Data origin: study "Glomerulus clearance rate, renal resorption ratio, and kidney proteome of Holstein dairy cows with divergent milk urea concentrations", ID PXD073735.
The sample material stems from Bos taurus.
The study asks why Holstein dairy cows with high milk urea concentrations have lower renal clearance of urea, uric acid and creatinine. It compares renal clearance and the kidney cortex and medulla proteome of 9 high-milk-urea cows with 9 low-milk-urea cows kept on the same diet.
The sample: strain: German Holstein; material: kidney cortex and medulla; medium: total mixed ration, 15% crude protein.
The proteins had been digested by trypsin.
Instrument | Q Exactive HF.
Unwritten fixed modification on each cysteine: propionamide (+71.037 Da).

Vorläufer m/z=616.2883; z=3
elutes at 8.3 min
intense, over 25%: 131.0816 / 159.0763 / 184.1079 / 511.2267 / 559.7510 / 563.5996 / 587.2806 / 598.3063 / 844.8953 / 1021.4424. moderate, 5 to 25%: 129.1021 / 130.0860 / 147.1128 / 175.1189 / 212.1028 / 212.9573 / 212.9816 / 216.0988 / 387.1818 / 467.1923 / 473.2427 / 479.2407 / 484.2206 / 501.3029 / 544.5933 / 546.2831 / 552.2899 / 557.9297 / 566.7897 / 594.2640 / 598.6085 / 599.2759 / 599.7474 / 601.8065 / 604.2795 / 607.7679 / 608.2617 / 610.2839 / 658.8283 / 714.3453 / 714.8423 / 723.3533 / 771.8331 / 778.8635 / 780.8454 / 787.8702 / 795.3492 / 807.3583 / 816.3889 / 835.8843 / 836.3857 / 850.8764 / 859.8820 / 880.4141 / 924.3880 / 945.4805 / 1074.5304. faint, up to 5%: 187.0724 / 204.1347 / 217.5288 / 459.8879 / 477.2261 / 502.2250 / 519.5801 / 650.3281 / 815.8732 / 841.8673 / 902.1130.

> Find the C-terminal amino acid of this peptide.
K = lysine.

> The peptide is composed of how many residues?
A total of 18 residues.

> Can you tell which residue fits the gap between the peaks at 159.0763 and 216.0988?
The interval measures 57.0225 and matches glycine (G), residue mass 57.0215.

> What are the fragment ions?
y1 (147.1128) | y6 (546.2831) | y9 (945.4805) | y9^2 (473.2427) | y10 (1074.5304) | y11^2 (601.8065) | y12^2 (658.8283) | y13^2 (723.3533) | y14^2 (787.8702) | y15^2 (816.3889) | y15^3 (544.5933) | y16^2 (844.8953) | y16^3 (563.5996) | y17^2 (880.4141) | y17^3 (587.2806) | b2 (159.0763) | b3 (216.0988) | b8^2 (387.1818) | b15^2 (778.8635) | b16^2 (807.3583) | b17^2 (850.8764) | y1-H2O (129.1021) | y1-NH3 (130.0860) | y12-NH3^2 (650.3281) | y13-H2O^2 (714.3453) | y13-NH3^2 (714.8423) | y16-H2O^2 (835.8843) | y16-NH3^2 (836.3857) | b17-H2O^2 (841.8673) | a2 (131.0816) | prec-H2O^3 (610.2839) | int GE (187.0724)

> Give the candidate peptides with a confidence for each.
  SAGGEENKENERPSAGSK (firm, 99%)